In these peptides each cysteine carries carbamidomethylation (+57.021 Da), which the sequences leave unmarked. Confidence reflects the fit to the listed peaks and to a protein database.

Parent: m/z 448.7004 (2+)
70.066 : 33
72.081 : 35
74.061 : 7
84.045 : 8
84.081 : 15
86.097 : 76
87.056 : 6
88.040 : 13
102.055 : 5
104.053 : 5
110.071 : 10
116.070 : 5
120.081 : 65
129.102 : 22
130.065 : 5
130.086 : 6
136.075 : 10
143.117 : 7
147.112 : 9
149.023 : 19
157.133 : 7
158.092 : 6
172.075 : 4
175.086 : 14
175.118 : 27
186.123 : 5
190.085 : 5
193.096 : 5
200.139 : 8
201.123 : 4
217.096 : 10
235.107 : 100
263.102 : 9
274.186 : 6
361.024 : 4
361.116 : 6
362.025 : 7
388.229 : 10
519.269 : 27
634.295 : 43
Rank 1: DFDMNVR
Probability: 0.99
Precursor mass error: +0.5 ppm | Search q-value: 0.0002 | From protein: NAD-dependent epimerase/dehydratase domain-containing protein (PTTT1_LOCUS29762, A0A8J9TFB8) | Species: Phaeodactylum tricornutum | Neutral mass: 895.386 Da
Matched peaks:
- y1, 175.118
- y2, 274.186
- y3, 388.229
- y4, 519.269
- y5, 634.295
- b2, 263.102
- y1-NH3, 158.092
- a1, 88.040
- a2, 235.107
- internal DMN, 361.116
- immonium V, 72.081
- immonium N, 87.056
- immonium M, 104.053
- immonium F, 120.081

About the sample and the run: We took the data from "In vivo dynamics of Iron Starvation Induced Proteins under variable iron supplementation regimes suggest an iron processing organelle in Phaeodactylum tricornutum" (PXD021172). Organism of origin: Phaeodactylum tricornutum. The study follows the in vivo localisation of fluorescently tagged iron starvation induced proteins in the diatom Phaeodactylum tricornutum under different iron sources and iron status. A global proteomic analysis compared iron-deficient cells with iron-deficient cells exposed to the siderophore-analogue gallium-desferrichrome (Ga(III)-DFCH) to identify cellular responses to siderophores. Experimental condition: material: cells. Digestion: trypsin. The peptides were measured on Q Exactive Plus.